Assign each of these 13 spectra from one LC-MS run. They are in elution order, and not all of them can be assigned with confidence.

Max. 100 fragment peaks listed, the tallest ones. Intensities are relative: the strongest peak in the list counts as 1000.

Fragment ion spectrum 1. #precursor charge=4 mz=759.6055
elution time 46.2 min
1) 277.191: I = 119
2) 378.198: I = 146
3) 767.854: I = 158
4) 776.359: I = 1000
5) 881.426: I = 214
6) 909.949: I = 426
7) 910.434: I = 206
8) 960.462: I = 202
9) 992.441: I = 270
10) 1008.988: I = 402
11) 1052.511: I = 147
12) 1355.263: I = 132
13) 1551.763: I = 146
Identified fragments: y14 2+ (776.359), y16 2+ (881.426), y18 2+ (960.462), y19 2+ (1008.988), y20 2+ (1052.511)
Top candidate: SNTASSPDATSPTGPLPSDQHQEDSGKAPR
Confidence: 60%

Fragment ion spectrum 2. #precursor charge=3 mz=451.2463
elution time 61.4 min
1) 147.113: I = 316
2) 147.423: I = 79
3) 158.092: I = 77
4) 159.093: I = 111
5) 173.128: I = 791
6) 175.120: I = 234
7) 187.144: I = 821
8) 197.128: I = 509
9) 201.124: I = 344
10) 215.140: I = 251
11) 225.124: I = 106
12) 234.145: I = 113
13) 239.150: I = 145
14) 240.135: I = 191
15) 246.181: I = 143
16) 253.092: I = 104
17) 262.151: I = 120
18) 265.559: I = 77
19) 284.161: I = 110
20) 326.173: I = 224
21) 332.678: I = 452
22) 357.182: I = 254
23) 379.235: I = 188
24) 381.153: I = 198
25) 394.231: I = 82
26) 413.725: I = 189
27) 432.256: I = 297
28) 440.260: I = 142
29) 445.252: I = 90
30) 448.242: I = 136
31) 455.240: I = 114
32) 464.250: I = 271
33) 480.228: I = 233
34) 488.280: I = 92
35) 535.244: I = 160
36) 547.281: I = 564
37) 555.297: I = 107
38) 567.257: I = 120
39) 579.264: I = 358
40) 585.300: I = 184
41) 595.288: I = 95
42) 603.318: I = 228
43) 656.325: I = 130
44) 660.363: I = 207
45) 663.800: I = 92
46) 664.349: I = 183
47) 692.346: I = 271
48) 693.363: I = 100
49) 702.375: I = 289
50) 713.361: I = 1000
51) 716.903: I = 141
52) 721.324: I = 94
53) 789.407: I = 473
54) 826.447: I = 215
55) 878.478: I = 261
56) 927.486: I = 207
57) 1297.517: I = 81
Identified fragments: y1 (147.113), y2 (234.145), y4 (448.242), y5 (585.300), y7 (713.361), y7 2+ (357.182), y8 (826.447), y8 2+ (413.725), y9 (927.486), y9 2+ (464.250), y11 2+ (555.297), b3 (326.173), b12 2+ (603.318), y9-H2O 2+ (455.240), b2-H2O (225.124), a2 (215.140), T[-18.0106]VT internal (284.161), GAHD internal (381.153)
Top candidate: EIT[-18.0106]VTLGAHDVSK
Confidence: 70%
Next best: E[-18.0106]ITVTLGAHDVSK (confidence 10%)

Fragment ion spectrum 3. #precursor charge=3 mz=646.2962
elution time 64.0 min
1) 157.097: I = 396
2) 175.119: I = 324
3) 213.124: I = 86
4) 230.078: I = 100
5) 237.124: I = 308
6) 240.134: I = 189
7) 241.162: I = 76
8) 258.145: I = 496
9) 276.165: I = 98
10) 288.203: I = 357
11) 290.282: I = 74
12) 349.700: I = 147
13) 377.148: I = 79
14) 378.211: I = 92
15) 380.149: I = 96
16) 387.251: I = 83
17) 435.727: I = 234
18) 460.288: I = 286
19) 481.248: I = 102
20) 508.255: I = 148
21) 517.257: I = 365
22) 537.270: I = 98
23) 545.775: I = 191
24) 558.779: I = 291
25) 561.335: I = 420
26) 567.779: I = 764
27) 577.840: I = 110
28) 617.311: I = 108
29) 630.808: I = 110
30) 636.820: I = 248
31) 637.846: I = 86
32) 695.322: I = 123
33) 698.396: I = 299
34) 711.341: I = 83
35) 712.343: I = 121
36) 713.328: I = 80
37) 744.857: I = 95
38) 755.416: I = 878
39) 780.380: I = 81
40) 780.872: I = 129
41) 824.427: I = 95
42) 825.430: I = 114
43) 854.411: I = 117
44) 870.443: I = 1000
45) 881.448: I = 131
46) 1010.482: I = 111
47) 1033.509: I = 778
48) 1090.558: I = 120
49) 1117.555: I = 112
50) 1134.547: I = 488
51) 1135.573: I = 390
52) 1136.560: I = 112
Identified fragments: y1 (175.119), y4 (537.270), y7 (881.448), y8 (1010.482), y10 2+ (630.808), y11 2+ (695.322), y12 2+ (744.857), y13 2+ (780.380), b2 (230.078), b3 (377.148)
Top candidate: NDFAVESYESKEAYQR with an M+1 precursor
Confidence: 90%
Modified residues: none | Intensity explained: 10%

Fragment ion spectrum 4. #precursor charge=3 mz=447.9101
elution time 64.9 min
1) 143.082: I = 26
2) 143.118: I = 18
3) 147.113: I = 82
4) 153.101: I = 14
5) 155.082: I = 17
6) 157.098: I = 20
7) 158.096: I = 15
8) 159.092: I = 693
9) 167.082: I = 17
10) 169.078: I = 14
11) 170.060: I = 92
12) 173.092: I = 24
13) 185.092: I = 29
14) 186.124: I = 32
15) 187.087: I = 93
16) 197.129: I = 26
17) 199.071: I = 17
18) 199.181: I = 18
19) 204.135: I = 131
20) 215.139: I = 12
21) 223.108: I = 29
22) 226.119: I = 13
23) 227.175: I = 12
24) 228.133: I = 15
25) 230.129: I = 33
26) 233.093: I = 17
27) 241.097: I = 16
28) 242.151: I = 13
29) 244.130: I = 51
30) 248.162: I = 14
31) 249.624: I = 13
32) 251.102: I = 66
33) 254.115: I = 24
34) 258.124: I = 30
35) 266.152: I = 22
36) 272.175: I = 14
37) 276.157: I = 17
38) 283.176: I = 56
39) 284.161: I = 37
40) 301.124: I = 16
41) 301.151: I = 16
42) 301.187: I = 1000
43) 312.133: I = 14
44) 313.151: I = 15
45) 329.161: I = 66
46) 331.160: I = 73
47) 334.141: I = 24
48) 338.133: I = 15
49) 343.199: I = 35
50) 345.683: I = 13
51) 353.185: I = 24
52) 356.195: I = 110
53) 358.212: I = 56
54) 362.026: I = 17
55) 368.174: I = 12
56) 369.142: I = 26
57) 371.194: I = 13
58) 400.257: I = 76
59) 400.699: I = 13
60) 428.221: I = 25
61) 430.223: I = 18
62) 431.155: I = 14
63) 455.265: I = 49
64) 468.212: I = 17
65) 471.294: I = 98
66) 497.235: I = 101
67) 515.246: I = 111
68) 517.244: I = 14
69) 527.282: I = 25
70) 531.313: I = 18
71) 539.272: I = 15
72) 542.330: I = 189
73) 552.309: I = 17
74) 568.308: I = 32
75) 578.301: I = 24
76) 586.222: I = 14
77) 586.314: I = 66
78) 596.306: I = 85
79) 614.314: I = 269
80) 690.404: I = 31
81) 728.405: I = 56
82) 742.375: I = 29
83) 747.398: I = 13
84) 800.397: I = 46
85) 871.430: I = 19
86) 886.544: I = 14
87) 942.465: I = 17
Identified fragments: y1 (147.113), y2 (204.135), y3 (301.187), y4 (400.257), y5 (471.294), y6 (542.330), y7 (728.405), b2 (244.130), b3 (331.160), b4 (428.221), b5 (515.246), b5 2+ (258.124), b6 (614.314), b7 (800.397), b7 2+ (400.699), b8 (871.430), b9 (942.465), y2-H2O (186.124), y3-H2O (283.176), y3-NH3 (284.161), y7-NH3 2+ (356.195), b2-H2O (226.119), b3-H2O (313.151), b5-H2O (497.235), b6-H2O (596.306), AA internal (143.082), PG internal (155.082), SP-CO internal (157.098), SP-H2O internal (167.082), SP internal (185.092), VP internal (197.129), AAV internal (242.151), WAA internal (329.161), SPSV internal (371.194), immonium W (159.092)
Top candidate: KDSPSVWAAVPGK
Confidence: 99%
Modified residues: none | Intensity explained: 74%

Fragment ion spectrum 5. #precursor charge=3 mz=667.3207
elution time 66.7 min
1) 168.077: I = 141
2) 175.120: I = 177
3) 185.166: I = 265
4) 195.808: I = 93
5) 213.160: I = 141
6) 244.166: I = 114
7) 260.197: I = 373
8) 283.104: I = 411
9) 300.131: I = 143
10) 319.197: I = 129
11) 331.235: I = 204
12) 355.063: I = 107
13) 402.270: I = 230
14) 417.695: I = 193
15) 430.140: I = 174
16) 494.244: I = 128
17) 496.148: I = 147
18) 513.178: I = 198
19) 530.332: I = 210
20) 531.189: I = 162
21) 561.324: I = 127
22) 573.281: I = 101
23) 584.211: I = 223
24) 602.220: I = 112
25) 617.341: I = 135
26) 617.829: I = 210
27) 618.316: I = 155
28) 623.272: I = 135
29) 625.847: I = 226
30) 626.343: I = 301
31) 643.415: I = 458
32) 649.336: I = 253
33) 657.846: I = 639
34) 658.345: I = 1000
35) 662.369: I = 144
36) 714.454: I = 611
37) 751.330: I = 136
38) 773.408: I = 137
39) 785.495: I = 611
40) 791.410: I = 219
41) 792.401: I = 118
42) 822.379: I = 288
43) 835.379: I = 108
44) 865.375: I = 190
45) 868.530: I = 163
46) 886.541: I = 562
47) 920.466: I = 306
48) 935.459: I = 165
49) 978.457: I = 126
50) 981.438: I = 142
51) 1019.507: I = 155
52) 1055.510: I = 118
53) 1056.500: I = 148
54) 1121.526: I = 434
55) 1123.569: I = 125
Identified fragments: y3 (319.197), y5 (561.324), y6 (662.369), y7 (791.410), y8 (920.466), y9 (1019.507), b4 (494.244), b5 (623.272), b6 (751.330), b8 (981.438), y7-H2O (773.408), b7-H2O 2+ (417.695)
Top candidate: HVQEEQTEVEETIEATK
Confidence: 99%
Modified residues: none | Intensity explained: 15%

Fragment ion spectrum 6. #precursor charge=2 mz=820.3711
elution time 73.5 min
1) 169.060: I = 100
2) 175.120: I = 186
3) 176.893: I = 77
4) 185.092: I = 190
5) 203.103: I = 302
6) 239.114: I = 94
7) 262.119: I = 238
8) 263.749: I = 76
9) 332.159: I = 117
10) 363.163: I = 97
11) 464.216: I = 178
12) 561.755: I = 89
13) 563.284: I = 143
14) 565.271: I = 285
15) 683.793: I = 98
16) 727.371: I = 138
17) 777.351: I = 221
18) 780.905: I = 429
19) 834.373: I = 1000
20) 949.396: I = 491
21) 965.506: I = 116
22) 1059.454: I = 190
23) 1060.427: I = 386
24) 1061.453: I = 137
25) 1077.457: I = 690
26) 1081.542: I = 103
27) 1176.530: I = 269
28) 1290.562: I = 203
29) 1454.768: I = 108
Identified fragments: y1 (175.120), y4 (565.271), y6 (777.351), y7 (834.373), y8 (949.396), y9 (1077.457), y10 (1176.530), y11 (1290.562), b2 (203.103), b4 (464.216), b5 (563.284), y9-H2O (1059.454), y9-NH3 (1060.427), b2-H2O (185.092), b3-H2O (332.159), FN internal (262.119), TFN internal (363.163)
Top candidate: TTFNVQDGPDFQDR
Confidence: 99%
Modified residues: none | Intensity explained: 77%

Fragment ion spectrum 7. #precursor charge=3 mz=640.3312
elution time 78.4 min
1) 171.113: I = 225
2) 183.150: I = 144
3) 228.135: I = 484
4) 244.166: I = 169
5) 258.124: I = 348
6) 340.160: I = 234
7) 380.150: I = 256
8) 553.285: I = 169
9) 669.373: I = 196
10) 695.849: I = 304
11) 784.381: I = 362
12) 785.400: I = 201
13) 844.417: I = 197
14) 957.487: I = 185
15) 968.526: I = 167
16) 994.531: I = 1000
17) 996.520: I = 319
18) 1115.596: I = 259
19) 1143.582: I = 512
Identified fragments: y6 (669.373), y7 (784.381), y9 (994.531), y14 2+ (695.849), b2 (171.113), b3 (228.135), y10-NH3 2+ (553.285), PGGQ internal (340.160)
Top candidate: GIGMGLGPGGQPIDANHLSK
Confidence: 90%
Modified residues: none | Intensity explained: 52%

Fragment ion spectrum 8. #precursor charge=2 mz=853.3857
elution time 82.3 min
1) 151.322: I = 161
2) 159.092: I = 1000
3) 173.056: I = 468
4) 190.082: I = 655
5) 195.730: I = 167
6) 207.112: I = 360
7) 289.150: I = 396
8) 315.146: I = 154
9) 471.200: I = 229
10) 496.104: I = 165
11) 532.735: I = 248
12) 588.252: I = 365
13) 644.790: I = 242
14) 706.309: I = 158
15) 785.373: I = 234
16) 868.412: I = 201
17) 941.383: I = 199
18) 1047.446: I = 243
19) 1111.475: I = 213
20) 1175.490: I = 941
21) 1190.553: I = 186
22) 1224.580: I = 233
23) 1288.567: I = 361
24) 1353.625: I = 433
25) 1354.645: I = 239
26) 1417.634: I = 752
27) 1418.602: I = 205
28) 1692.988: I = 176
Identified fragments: y2 (190.082), y3 (289.150), b6 (785.373), b8 (1047.446), b9 (1175.490), b9 2+ (588.252), b10 (1288.567), b10 2+ (644.790), b11 (1417.634), y2-NH3 (173.056), b7-CH4SO (868.412), b10-CH4SO (1224.580), b11-CH4SO (1353.625), a2 (207.112), WQ internal (315.146), immonium W (159.092)
Top candidate: AYWQVHM[+15.9949]DQLEVGN
Confidence: 90%
Modified residues: oxidation on M7 | Intensity explained: 75%

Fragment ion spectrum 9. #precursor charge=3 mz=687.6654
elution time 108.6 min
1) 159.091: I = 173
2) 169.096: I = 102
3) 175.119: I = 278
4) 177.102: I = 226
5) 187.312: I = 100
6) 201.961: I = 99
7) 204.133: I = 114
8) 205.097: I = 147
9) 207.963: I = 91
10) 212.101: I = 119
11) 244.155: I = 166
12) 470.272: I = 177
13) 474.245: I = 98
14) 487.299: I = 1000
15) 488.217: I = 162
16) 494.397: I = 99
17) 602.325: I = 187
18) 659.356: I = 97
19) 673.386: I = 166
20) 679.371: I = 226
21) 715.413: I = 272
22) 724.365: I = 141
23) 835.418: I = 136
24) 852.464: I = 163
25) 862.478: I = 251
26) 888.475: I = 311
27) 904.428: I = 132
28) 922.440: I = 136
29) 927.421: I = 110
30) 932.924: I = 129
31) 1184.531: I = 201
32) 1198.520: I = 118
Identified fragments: y1 (175.119), y4 (487.299), y4 2+ (244.155), y5 (602.325), y6 (715.413), y7 (862.478), b9 (922.440), b11 (1198.520), y4-NH3 (470.272), b9-H2O (904.428), GF-CO internal (177.102), GF internal (205.097), PGFGE internal (488.217)
Top candidate: VPGFGETFSM[+15.9949]EFLDPSKR with an M+1 precursor
Confidence: 90%
Modified residues: oxidation on M10 | Intensity explained: 55%

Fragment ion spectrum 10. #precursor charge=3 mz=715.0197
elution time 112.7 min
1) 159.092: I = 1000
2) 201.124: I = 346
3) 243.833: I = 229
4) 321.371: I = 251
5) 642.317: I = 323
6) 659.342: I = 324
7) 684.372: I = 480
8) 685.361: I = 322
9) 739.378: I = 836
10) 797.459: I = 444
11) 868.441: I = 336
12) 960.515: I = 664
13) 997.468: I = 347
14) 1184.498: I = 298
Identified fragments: y6 (642.317), y7 (739.378), y9 (997.468), b7 (684.372), b8 (797.459), b9 (960.515), VT internal (201.124), immonium W (159.092)
Top candidate: PPVTFAALYWEEPDVSGHK
Confidence: 90%
Modified residues: none | Intensity explained: 72%

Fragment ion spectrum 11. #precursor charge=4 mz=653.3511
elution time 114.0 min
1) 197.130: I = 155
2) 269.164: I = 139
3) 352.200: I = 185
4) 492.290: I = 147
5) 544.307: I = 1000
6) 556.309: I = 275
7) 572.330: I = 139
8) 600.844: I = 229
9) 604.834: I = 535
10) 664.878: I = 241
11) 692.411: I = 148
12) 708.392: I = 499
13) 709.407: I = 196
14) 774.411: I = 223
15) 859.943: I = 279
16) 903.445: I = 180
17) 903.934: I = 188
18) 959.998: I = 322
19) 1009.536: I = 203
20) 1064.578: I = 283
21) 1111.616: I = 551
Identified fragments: y4 (492.290), y10 2+ (544.307), y11 2+ (600.844), y12 2+ (664.878), y13 2+ (708.392), y16 2+ (859.943), y17 2+ (903.445), y18 2+ (959.998), y19 2+ (1009.536), b6 (692.411), b10 (1064.578), TLH internal (352.200)
Top candidate: IQTLHVLSGDMSQLPAGVRDFVAR
Confidence: 90%
Modified residues: none | Intensity explained: 61%

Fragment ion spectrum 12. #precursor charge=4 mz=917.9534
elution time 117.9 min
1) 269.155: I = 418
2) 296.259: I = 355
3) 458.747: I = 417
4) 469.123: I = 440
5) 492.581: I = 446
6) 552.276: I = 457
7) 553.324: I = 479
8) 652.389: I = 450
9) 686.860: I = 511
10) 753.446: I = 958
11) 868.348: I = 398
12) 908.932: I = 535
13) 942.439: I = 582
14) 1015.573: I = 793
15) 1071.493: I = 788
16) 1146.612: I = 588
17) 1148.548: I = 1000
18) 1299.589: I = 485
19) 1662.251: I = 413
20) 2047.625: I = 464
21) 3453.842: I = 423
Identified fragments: y4 (553.324), y5 (652.389), y6 (753.446), y8 (1015.573), y9 (1146.612), y11 2+ (686.860), b22 2+ (1148.548)
Top candidate: ADVTKENGQGWTVLHEAVSTGDPEMVYTVLQHR with an M+1 precursor
Confidence: 60%

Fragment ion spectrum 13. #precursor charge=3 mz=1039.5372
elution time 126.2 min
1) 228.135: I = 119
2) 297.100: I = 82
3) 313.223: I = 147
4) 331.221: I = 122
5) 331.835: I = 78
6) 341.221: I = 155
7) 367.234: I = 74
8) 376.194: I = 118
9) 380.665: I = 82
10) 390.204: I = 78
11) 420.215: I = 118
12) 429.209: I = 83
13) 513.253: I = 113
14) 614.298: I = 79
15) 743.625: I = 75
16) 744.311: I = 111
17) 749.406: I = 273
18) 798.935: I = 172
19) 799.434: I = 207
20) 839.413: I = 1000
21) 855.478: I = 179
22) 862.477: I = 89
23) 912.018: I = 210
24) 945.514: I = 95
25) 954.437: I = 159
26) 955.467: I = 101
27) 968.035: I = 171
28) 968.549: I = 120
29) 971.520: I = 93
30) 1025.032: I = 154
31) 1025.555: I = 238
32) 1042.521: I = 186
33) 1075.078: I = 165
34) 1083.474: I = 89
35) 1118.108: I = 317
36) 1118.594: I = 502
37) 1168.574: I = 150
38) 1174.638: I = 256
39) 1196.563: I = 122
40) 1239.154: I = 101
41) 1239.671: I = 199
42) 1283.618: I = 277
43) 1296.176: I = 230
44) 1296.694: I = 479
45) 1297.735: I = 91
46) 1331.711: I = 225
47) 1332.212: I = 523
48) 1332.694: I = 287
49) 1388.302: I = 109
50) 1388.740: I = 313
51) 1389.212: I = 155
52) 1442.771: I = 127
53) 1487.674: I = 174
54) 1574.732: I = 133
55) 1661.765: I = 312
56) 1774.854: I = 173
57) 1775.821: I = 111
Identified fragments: y3 (376.194), y4 (513.253), y5 (614.298), y7 (839.413), y7 2+ (420.215), y8 (954.437), y9 (1083.474), y10 (1196.563), y11 (1283.618), y13 (1487.674), y14 (1574.732), y15 (1661.765), y16 (1774.854), y21 2+ (1168.574), LFE internal (390.204)
Top candidate: KDLVVLLFETALLSSGFSLEDPQTHSNR
Confidence: 90%
Modified residues: none | Intensity explained: 29%

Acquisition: Organism of origin: Mus musculus. Cleavage enzyme: trypsin. Measured on Orbitrap Exploris 480 (HCD).